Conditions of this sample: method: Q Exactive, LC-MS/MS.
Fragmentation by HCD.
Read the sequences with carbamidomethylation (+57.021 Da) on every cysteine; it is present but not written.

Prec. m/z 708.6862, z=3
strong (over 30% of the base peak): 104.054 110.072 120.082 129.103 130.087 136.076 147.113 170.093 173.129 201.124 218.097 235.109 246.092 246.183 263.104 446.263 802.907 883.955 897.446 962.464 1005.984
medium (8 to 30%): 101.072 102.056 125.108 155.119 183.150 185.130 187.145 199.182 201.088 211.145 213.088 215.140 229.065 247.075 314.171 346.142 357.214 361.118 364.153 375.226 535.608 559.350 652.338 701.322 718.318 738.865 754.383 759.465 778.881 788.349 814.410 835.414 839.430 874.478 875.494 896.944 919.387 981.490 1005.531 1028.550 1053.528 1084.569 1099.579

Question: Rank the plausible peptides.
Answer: LSMDNSRSLDMDSIIAEVK
Est. probability: 0.99

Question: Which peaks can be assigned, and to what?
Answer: 147.113 y1, 246.183 y2, 375.226 y3, 446.263 y4, 559.350 y5, 759.465 y7, 1005.531 y9, 839.430 y15^2, 896.944 y16^2, 962.464 y17^2, 1005.984 y18^2, 201.124 b2, 129.103 y1-H2O, 130.087 y1-NH3, 357.214 y3-H2O, 173.129 a2, 314.171 int IAE, 361.118 int MDN, 102.056 Imm-E, 104.054 Imm-M, 897.446 y16^2+i

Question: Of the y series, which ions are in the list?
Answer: y1, y2, y3, y4, y5, y7, y9, y15, y16, y17 and y18.

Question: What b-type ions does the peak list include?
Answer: b2.

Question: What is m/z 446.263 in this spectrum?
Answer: m/z 446.263, ion y4, the last 4 residues (AEVK), charge 1+.

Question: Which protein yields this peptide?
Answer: Keratin, type II cytoskeletal 8 (KRT8, P05787), residues 246 to 264.